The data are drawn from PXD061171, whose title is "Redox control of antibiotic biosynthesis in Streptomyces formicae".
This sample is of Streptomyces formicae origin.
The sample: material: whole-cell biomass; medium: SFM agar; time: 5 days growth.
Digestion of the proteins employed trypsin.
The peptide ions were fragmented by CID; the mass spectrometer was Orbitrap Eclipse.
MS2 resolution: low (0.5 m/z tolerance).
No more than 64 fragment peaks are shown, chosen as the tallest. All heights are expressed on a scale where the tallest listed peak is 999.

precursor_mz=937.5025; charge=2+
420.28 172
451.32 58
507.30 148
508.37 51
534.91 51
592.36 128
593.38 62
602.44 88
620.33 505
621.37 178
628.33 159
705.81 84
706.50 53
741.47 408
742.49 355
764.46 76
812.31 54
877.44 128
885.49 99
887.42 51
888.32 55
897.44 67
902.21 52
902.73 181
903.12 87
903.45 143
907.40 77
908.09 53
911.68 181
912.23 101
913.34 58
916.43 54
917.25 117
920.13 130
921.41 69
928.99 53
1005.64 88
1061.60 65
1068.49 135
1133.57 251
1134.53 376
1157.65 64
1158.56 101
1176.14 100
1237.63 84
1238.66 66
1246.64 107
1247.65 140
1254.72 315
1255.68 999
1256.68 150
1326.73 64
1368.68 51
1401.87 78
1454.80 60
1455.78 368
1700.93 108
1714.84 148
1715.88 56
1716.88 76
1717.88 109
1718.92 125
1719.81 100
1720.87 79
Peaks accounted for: 628.33 [y5] | 741.47 [y6] | 1157.65 [y10] | 1254.72 [y11] | 1454.80 [y13] | 420.28 [b1] | 507.30 [b2] | 620.33 [b3] | 1133.57 [b8] | 1246.64 [b9] | 1237.63 [y11-NH3] | 602.44 [b3-H2O] | 1326.73 [b10-NH3] | 592.36 [a3] | 508.37 [b2 isotope] | 621.37 [b3 isotope] | 1238.66 [y11-NH3 isotope]
Suggested sequence: (+304.21)-DSLPPGFDLPLQDR [0.90]
Share of listed intensity explained: 32%; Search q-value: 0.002; Protein: Geranylgeranyl diphosphate reductase (KY5_0867c, A0A291Q323); Taxon: Streptomyces formicae